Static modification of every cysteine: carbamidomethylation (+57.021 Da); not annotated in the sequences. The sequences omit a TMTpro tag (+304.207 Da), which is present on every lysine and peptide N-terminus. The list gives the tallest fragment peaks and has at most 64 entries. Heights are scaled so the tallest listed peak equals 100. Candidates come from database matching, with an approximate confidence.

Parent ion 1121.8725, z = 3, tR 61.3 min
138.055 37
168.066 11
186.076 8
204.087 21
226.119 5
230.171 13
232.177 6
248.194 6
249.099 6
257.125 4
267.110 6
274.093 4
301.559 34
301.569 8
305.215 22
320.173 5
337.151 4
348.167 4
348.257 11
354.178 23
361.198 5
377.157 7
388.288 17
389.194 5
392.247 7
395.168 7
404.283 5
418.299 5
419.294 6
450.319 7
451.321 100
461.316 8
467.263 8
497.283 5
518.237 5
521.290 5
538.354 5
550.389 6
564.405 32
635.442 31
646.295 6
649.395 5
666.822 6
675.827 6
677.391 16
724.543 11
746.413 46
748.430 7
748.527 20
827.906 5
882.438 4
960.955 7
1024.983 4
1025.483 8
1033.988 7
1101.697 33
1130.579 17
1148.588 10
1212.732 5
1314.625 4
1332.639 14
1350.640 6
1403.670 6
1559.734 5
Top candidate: RSES[Phospho]PTADSDAS[Phospho]SLHEQPQQIAIK
Confidence in the match: very low, 30%
Runners-up: RSES[Phospho]PTADSDASS[Phospho]LHEQPQQIAIK (very low, 25%); RSESPTADSDAS[Phospho]S[Phospho]LHEQPQQIAIK (very low, 15%); RSESPTADS[Phospho]DAS[Phospho]SLHEQPQQIAIK (very low, 15%)
Organism: Mus musculus
Peak annotations for the leading candidate:
* 451.321 = y1
* 564.405 = y2
* 635.442 = y3
* 748.527 = y4
* 1101.697 = y7
* 748.430 = y10^2+
* 461.316 = b1
* 677.391 = b3
* 1212.732 = y8-NH3
* 746.413 = b4-H3PO4
* 1130.579 = b8-H3PO4
* 1332.639 = b10-H3PO4
* 666.822 = b10-H3PO4^2+
* 1403.670 = b11-H3PO4
* 649.395 = a3
* 226.119 = internal QP
* 249.099 = internal HE-H2O
* 257.125 = internal QQ
* 267.110 = internal HE
* 354.178 = internal QPQ
* 377.157 = internal HEQ-H2O
* 395.168 = internal HEQ
* 467.263 = internal PQQI
* 305.215 = intact tag

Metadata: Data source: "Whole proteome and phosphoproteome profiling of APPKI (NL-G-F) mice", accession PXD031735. The sample derives from Mus musculus. Protease used: trypsin. MS instrument: Q Exactive HF | fragmentation: HCD.